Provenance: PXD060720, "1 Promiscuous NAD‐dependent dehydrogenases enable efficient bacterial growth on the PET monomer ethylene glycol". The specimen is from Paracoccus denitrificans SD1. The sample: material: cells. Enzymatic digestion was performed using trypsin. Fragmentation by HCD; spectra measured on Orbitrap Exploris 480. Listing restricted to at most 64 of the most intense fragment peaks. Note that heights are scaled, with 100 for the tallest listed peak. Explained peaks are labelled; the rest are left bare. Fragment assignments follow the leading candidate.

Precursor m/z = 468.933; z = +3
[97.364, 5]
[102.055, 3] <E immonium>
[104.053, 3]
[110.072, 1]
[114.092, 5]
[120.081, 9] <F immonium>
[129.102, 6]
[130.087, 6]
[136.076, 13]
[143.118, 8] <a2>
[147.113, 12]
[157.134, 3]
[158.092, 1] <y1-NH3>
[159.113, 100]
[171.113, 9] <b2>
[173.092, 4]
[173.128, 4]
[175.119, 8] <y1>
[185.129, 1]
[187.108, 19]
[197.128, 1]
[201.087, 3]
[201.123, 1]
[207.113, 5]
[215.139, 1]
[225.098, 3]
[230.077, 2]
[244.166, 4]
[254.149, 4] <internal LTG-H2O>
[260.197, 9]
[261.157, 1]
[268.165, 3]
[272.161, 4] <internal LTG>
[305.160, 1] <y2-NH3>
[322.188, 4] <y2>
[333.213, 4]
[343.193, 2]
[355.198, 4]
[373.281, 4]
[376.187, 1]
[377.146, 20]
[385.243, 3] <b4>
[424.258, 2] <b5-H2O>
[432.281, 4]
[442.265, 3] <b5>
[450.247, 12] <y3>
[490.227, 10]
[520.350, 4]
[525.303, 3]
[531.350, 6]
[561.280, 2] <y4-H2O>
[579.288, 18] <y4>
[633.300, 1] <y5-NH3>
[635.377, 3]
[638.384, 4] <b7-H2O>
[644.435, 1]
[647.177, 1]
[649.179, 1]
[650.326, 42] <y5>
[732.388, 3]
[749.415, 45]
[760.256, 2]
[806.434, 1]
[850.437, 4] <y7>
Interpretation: VALTGLTVAEQFR (98%)
Elemental formula: C63H105N17O19 | Monoisotopic mass: 1403.7773 Da | Intensity explained: 29% | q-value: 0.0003 | Organism: Paracoccus denitrificans | Precursor neutral mass: 1403.777 Da